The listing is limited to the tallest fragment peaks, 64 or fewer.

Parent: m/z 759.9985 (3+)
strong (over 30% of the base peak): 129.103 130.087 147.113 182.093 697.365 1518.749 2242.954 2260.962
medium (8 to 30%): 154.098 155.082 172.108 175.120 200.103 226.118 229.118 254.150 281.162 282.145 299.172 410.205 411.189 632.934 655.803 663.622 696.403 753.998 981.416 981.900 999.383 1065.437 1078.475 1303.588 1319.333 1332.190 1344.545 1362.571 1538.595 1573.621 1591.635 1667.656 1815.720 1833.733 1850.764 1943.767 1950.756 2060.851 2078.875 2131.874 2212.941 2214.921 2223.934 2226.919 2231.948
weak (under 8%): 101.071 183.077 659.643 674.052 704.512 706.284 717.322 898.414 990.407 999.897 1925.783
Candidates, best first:
  QAVEMKNDKSEEEQSSSSVK and a calcium ion in place of two protons (+37.947 Da), position not fixed by the fragments, 40%
Neutral mass: 2276.974 Da
Annotated peaks:
129.103: y1-H2O
130.087: y1-NH3
147.113: y1
182.093: b2-H2O
2078.875: y18
172.108: a2
200.103: b2
282.145: b3-NH3
1850.764: y16
753.998: precursor-H2O 3+
1362.571: y12
2060.851: y18-H2O
1833.733: y16-NH3
411.189: b4-NH3
299.172: b3
1573.621: y14-H2O
2131.874: b19
281.162: b3-H2O
1538.595: b13-H2O
410.205: b4-H2O
1667.656: b14-NH3
1344.545: y12-H2O
981.900: y17-NH3 2+
1591.635: y14
981.416: y17-H2O 2+
183.077: b2-NH3
101.071: a1
990.407: y17 2+
898.414: b8-H2O

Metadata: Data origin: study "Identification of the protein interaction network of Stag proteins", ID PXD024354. The sample analysed here came from Homo sapiens. Recorded for this sample: strain: HCT116 RAD21-mAID-mClover OsTIR1; material: chromatin-bound protein immunoprecipitate. The digestion used trypsin. What were the spectra measured on? Q Exactive. Fragment peaks have been charge-reduced to 1+ wherever their charge could be determined.